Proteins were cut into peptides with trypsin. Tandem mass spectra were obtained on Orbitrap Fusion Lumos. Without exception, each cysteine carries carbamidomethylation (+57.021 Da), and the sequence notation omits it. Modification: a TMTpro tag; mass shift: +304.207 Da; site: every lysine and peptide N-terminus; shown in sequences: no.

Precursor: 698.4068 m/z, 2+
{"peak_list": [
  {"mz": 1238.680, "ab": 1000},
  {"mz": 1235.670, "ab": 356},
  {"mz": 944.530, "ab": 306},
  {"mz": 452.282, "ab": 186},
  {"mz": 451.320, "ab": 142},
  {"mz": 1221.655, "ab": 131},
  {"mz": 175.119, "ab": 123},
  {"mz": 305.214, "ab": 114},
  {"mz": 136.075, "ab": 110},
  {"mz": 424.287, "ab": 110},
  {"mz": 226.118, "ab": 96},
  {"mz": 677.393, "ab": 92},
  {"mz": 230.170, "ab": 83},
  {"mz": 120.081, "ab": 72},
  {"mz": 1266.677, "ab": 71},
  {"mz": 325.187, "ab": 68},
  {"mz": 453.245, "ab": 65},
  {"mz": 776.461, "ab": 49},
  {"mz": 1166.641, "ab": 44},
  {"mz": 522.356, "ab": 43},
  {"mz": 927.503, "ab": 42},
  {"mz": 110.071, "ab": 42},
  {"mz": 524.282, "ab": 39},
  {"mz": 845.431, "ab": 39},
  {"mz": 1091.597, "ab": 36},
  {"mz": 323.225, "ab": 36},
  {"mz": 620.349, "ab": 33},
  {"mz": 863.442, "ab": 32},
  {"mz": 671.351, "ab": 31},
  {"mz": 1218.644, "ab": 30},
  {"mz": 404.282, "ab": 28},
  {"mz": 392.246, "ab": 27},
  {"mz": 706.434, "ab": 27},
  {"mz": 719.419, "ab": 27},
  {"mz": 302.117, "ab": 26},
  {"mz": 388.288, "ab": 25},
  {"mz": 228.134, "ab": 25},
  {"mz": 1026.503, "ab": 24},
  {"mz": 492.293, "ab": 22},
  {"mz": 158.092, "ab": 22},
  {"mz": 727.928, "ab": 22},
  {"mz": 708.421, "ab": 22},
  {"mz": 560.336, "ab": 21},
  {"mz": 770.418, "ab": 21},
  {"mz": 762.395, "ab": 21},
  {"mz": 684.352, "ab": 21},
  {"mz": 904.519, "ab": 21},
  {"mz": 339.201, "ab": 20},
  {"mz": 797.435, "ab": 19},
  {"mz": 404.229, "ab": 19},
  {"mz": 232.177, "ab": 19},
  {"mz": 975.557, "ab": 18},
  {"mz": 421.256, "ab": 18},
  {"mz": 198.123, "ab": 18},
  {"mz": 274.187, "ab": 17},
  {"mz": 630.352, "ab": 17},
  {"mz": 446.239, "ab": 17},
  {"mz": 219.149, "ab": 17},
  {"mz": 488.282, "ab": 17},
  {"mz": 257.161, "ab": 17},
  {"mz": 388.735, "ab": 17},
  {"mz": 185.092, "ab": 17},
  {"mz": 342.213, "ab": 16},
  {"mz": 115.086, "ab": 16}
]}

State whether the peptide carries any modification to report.
No.

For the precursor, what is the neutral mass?
Neutral mass: 1394.799 Da; formula: (m/z − 1.00728) × 2.

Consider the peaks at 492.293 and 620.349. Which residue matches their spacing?
Difference 128.056, in line with glutamine (Q) (residue mass 128.059).

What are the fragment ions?
175.12 is y1 +R, 274.19 is y2 +V, 421.26 is y3 +F, 492.29 is y4 +A, 620.35 is y5 +Q, 719.42 is y6 +V, 944.53 is y8 +PQ, 452.28 is b1 +F, 677.39 is b3 +PQ, 776.46 is b4 +V, 904.52 is b5 +Q, 975.56 is b6 +A, 158.09 is y1-NH3, 257.16 is y2-NH3, 404.23 is y3-NH3, 927.50 is y8-NH3, 424.29 is a1, 325.19 is internal-PQV, 446.24 is internal-VQAF, 453.25 is internal-PQVQ, 524.28 is internal-PQVQA, 671.35 is internal-PQVQAF, 120.08 is imm F, 305.21 is tag ion

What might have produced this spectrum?
FPQVQAFVR (99%)

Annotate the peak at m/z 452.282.
At m/z 452.282: b1, corresponding to the first residue (F), charge 1+.

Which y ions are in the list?
y1, y2, y3, y4, y5, y6 and y8.

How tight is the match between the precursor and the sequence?
Error -0.3 ppm vs. calculated m/z 698.4070.

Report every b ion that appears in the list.
b1, b3, b4, b5 and b6.